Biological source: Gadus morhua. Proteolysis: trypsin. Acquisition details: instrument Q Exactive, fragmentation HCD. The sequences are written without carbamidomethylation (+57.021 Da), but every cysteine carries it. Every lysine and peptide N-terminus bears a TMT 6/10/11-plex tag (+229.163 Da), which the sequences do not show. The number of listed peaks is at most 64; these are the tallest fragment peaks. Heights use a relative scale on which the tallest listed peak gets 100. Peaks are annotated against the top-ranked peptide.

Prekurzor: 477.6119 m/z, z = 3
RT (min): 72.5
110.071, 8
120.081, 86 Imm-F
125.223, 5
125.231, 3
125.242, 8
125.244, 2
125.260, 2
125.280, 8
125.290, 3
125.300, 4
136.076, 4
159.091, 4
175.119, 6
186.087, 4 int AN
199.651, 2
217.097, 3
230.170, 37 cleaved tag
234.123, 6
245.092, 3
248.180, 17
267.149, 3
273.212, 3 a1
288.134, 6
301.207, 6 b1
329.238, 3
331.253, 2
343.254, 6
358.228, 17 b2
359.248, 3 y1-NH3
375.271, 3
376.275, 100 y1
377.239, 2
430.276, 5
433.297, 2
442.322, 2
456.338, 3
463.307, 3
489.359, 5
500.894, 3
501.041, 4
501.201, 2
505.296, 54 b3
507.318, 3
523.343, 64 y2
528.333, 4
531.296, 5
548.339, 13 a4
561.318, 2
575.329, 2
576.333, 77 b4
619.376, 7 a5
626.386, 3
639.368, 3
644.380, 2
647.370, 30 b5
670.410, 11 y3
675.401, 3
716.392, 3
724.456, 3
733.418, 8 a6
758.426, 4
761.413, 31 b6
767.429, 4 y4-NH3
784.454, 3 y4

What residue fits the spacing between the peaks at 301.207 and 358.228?
The residue matching the gap of 57.021 is glycine (G), residue mass 57.021.

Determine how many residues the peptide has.
The peptide has 9 residues.

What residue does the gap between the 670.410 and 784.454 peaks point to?
With a residue mass of 114.043, asparagine (N) matches the gap of 114.044.

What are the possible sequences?
AGFAANFFK - 99%

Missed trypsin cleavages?
Count: 0.

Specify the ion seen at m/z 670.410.
Assignment for m/z 670.410: y3, i.e. the last 3 residues (FFK), charge 1+.